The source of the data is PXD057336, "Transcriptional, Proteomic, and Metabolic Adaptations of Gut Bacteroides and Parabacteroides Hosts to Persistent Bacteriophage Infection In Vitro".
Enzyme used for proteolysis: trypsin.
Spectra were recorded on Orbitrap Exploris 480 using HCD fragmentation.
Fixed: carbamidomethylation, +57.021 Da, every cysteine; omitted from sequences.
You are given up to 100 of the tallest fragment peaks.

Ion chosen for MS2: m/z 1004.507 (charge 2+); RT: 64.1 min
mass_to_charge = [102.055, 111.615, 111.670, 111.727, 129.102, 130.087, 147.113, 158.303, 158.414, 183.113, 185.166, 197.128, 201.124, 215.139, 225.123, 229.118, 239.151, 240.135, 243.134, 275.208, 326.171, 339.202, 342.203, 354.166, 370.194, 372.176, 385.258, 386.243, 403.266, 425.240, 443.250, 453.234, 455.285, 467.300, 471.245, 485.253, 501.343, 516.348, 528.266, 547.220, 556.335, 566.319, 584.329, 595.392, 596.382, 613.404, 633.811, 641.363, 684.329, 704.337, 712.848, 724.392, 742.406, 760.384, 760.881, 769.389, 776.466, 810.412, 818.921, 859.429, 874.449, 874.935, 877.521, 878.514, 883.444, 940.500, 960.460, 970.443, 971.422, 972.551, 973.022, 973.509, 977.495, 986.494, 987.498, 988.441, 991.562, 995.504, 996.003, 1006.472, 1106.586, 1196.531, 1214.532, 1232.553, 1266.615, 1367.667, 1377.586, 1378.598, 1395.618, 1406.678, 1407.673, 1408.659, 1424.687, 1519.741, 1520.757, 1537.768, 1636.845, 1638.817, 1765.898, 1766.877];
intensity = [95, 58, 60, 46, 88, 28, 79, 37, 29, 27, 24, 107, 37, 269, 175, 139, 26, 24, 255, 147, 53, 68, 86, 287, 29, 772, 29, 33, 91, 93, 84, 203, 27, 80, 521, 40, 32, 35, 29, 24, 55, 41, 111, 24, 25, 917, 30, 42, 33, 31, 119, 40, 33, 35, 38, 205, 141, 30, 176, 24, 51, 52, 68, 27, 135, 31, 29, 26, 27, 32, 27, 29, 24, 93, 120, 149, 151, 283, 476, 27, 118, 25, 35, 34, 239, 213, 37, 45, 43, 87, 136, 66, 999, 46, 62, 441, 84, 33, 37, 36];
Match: EIEVLGTCDNTYPLQKK (0.99)
Modified residues: only the fixed ones | Formula: C87H142N22O30S | Calculated monoisotopic mass: 2006.9983 Da | Share of listed intensity explained: 83% | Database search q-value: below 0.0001 | Residues the ladder does not order: E1-I2
Explained peaks:
y1 +K 147.113
y2 +K 275.208
y3 +Q 403.266
y4 +L 516.348
y5 +P 613.404
y6 +Y 776.466
y7 +T 877.521
y8 +N 991.562
y9 +D 1106.586
y10 +C 1266.615
y10^2 633.811
y11 +T 1367.667
y11^2 684.329
y12 +G 1424.687
y12^2 712.848
y13 +L 1537.768
y13^2 769.389
y14 +V 1636.845
y14^2 818.921
y15^2 +E 883.444
b2 +EI 243.134
b3 +E 372.176
b4 +V 471.245
b5 +L 584.329
b7 +GT 742.406
b11 1232.553
b12 +Y 1395.618
y1-H2O 129.102
y1-NH3 130.087
y3-H2O 385.258
y3-NH3 386.243
y5-NH3 596.382
y12-H2O 1406.678
y12-NH3^2 704.337
y13-H2O^2 760.384
y13-NH3^2 760.881
y14-NH3^2 810.412
y15-NH3^2 874.935
b2-H2O 225.123
b3-H2O 354.166
b4-H2O 453.234
b5-H2O 566.319
b7-H2O 724.392
b11-H2O 1214.532
a1 102.055
a2 215.139
a4 443.250
a5 556.335
p-H2O^2 995.504
p-NH3^2 996.003
int(EV-CO) 201.124
int(EV) 229.118
int(PLQ) 339.202
int(IEV) 342.203
int(IEVL) 455.285
int(PLQK) 467.300
y12-H2O+i 1407.673